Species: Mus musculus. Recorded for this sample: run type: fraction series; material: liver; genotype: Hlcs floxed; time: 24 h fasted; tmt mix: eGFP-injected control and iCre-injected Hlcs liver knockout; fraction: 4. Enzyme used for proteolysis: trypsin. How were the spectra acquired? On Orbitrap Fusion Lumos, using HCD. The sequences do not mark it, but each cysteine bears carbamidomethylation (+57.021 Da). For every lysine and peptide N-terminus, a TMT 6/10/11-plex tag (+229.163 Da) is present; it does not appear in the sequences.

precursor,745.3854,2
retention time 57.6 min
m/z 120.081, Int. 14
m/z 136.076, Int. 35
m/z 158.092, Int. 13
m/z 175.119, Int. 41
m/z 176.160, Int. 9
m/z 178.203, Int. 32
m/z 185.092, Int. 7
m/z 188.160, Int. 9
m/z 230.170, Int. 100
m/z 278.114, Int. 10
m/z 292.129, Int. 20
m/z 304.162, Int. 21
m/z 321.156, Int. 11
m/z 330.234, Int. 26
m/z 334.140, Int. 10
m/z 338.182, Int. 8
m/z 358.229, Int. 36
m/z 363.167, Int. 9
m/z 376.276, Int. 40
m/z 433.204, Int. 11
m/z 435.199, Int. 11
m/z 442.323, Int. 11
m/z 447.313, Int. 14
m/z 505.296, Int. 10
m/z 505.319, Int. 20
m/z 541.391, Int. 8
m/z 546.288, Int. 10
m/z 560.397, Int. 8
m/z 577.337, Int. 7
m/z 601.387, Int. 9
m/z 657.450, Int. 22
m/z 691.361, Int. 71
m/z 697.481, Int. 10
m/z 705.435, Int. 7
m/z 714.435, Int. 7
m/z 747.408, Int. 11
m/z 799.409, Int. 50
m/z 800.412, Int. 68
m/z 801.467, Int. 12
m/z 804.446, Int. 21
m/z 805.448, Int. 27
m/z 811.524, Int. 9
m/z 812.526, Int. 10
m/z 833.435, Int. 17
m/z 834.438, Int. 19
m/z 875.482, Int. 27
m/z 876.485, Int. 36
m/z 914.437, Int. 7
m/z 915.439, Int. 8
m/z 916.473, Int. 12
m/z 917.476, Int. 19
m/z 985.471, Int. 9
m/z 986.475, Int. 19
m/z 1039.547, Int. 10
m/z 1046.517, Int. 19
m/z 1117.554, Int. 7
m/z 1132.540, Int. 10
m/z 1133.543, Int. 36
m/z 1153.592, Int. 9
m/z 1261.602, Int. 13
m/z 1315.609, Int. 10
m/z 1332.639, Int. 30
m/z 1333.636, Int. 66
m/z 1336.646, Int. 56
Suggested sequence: QFADIAYNYR (prob. 0.99)
Monoisotopic mass: 1488.7564 Da
Matched intensity: 38%
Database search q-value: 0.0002
Protein: Phenylalanine-4-hydroxylase (Pah, P16331)
Taxon: Mus musculus
Observed mass: 1488.756 Da
Peaks accounted for: 120.081 (imm. F); 136.076 (imm. Y); 158.092 (y1-NH3); 175.119 (y1); 230.170 (tag ion); 321.156 (y2-NH3); 330.234 (a1); 334.140 (int(FAD)); 338.182 (y2); 358.229 (b1); 435.199 (y3-NH3); 505.296 (b2); 691.361 (b4); 799.409 (y6); 804.446 (b5); 875.482 (b6); 914.437 (y7); 985.471 (y8); 1132.540 (y9)